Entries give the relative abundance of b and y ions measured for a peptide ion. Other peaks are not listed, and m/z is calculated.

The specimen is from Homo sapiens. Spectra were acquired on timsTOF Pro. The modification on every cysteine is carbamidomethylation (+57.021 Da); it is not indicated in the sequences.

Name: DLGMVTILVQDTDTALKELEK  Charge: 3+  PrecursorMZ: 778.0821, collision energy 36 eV
<pre>
1052.564:100% y19²⁺
286.140:100% b3
745.391:91% y13²⁺
908.999:79% y16²⁺
958.533:78% y17²⁺
801.933:59% y14²⁺
417.180:57% b4
516.249:54% b5
631.827:54% y11²⁺
574.314:51% y10²⁺
695.857:51% y12²⁺
759.461:47% y6
858.475:46% y15²⁺
1046.573:46% y9
830.498:40% y7
1390.706:35% y12
931.546:34% y8
646.377:32% y5
1262.647:32% y11
518.282:32% y4
1024.053:29% y18²⁺
1147.620:26% y10
942.533:22% b9
389.239:21% y3
1489.774:5% y13
617.296:4% b6
</pre>

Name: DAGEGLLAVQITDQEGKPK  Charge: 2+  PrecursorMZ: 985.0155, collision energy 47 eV
<pre>
1015.542:100% y9
430.157:97% b5
902.458:80% y8
656.325:79% b7
543.241:76% b6
727.362:70% b8
1143.600:65% y10
1067.573:62% b11
1242.669:62% y11
686.383:61% y6
372.261:56% y3
1313.706:38% y12
558.325:22% y5
826.430:16% b9
</pre>

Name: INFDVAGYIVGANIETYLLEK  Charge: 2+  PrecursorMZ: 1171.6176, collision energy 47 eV
<pre>
1220.631:100% b12
665.387:95% y5
389.239:89% y3
490.230:78% b4
502.324:71% y4
1349.731:68% y12
589.298:59% b5
660.335:58% b6
375.203:51% b3
1092.572:51% b10
766.435:50% y6
880.420:45% b8
1462.815:41% y13
993.504:36% b9
1250.663:36% y11
717.357:17% b7
</pre>

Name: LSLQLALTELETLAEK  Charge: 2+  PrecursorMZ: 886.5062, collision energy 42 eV
<pre>
347.193:100% y3
1217.662:97% y11
739.471:93% b7
803.451:91% y7
1033.541:90% y9
969.562:89% b9
460.277:77% y4
1146.625:67% y10
276.155:64% y2
1330.746:63% y12
626.387:60% b6
840.519:53% b8
690.367:52% y6
561.324:52% y5
932.494:51% y8
442.266:49% b4
1211.688:38% b11
555.350:37% b5
1458.805:27% y13
314.207:26% b3
1571.889:11% y14
</pre>

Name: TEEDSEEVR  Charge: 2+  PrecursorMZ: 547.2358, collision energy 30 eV
<pre>
863.374:100% y7
532.273:77% y4
619.305:56% y5
734.332:55% y6
274.187:33% y2
992.417:22% y8
231.098:21% b2
403.230:10% y3
562.199:3% b5
</pre>

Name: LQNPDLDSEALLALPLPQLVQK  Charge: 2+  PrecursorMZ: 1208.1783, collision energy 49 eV
<pre>
356.193:100% b3
1106.693:80% y10
1403.898:70% y13
712.435:66% y6
1012.458:63% b9
1035.656:58% y9
374.240:52% y3
922.572:40% y8
681.357:36% b6
796.384:35% b7
1380.701:34% b13
1493.785:31% b14
1332.861:30% y12
1219.777:27% y11
</pre>

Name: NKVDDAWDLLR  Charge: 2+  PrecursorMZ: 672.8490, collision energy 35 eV
<pre>
1003.484:100% y8
401.287:68% y3
342.214:63% b3
457.241:55% b4
888.457:52% y7
773.430:38% y6
702.393:35% y5
1102.553:29% y9
829.384:24% b7
516.314:19% y4
944.411:11% b8
1230.648:11% y10
</pre>